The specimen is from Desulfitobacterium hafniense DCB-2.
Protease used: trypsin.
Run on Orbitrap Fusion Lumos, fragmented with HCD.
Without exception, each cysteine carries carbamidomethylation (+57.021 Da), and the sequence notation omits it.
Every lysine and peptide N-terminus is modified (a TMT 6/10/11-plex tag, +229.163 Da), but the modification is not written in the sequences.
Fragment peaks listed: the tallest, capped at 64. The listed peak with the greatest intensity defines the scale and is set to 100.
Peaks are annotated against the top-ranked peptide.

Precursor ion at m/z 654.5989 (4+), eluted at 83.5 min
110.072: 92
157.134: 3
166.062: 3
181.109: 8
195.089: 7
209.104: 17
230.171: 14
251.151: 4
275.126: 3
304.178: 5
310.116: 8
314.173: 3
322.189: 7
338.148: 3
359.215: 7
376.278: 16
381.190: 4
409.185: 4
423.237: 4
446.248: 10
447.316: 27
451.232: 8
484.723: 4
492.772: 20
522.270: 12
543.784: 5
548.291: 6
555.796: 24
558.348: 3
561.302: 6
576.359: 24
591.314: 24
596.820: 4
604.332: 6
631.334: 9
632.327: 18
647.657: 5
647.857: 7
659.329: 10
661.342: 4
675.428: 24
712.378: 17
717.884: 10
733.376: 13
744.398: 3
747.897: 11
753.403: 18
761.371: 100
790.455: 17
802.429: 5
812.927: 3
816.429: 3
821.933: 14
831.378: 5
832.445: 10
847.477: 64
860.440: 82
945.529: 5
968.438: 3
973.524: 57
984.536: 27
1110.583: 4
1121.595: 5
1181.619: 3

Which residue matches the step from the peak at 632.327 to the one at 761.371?
The match is glutamate (E): gap 129.044, residue mass 129.043.

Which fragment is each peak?
376.28 [y1 +K]; 447.32 [y2 +A]; 576.36 [y3 +E]; 675.43 [y4 +V]; 790.46 [y5 +D]; 847.48 [y6 +G]; 984.54 [y7 +H]; 492.77 [y7++]; 1121.60 [y8 +H]; 561.30 [y8++]; 596.82 [y9++ +A]; 661.34 [y10++ +E]; 717.88 [y11++ +I]; 753.40 [y12++ +A]; 821.93 [y13++ +H]; 548.29 [y13+++]; 359.22 [b1 +E]; 446.25 [b2 +S]; 632.33 [b3 +W]; 761.37 [b4 +E]; 860.44 [b5 +V]; 973.52 [b6 +I]; 1110.58 [b7 +H]; 555.80 [b7++]; 1181.62 [b8 +A]; 591.31 [b8++]; 647.86 [b9++ +I]; 712.38 [b10++ +E]; 747.90 [b11++ +A]; 816.43 [b12++ +H]; 647.66 [b15+++ +HGD]; 558.35 [y3-H2O]; 744.40 [y12-H2O++]; 812.93 [y13-H2O++]; 604.33 [a3]; 733.38 [a4]; 832.45 [a5]; 945.53 [a6]; 181.11 [int HA-CO]; 195.09 [int HG]; 209.10 [int HA]; 251.15 [int IH]; 275.13 [int HH]; 310.12 [int HGD]; 314.17 [int AIE]; 322.19 [int IHA]; 338.15 [int EAH]; 409.19 [int HGDV]; 451.23 [int HAIE]; 110.07 [Imm-H]; 230.17 [whole tag]

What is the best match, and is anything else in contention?
* ESWEVIHAIEAHHGDVEAK, 99%

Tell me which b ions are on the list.
b1, b2, b3, b4, b5, b6, b7, b8, b9, b10, b11, b12 and b15.

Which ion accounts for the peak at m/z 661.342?
The peak at m/z 661.342 is the ion y10++, which here means the last 10 residues (EAHHGDVEAK), charge 2+.

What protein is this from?
Ribonuclease Y (rny, Q24W62), residues 399 to 417.

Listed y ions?
y1, y2, y3, y4, y5, y6, y7, y8, y9, y10, y11, y12 and y13.